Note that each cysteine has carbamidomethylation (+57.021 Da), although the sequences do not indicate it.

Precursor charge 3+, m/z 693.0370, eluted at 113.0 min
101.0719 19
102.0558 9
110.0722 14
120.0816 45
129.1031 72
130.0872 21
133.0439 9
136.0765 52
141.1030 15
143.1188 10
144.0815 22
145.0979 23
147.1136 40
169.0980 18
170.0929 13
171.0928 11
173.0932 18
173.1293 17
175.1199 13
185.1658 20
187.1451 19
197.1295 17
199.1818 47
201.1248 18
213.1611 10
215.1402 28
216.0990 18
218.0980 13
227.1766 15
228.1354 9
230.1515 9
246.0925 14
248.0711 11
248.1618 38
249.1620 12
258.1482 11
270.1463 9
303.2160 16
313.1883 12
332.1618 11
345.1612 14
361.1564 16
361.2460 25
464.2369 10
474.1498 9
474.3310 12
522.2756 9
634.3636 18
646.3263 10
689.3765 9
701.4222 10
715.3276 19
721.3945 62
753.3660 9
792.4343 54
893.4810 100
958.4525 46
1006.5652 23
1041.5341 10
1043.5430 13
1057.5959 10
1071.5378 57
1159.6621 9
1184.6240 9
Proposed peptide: LKDENDVSGLITASCLLTK, probability 99%
Modified residues: only the fixed ones | Molecular formula: C88H153N23O32S | Calculated mass: 2076.0773 Da | Bonds covered: 11 of 18 | Source protein: NADH-cytochrome b5 reductase 2 (MCR1, Q59M70) | Measured neutral mass: 2076.089 Da | Order taken from the database: L1-D6, V7-G9
Annotated peaks: 147.1136 y1 +K, 248.1618 y2 +T, 361.2460 y3 +L, 474.3310 y4 +L, 634.3636 y5 +C, 721.3945 y6 +S, 792.4343 y7 +A, 893.4810 y8 +T, 1006.5652 y9 +I, 715.3276 b6, 958.4525 b9 +VSG, 1071.5378 b10 +L, 1184.6240 b11 +I, 129.1031 y1-H2O, 130.0872 y1-NH3, 230.1515 y2-H2O, 1043.5430 a10, 258.1482 int. SGL, 361.1564 int. SCL, 474.1498 int. DEND, 102.0558 imm E, 133.0439 imm C(cam)

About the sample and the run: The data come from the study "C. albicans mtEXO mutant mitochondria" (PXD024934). The specimen is from Candida albicans. Sample details: material: isolated mitochondria; extract: FASP trypsin digest. Digest: trypsin. MS instrument: LTQ Orbitrap Elite | fragmentation: HCD.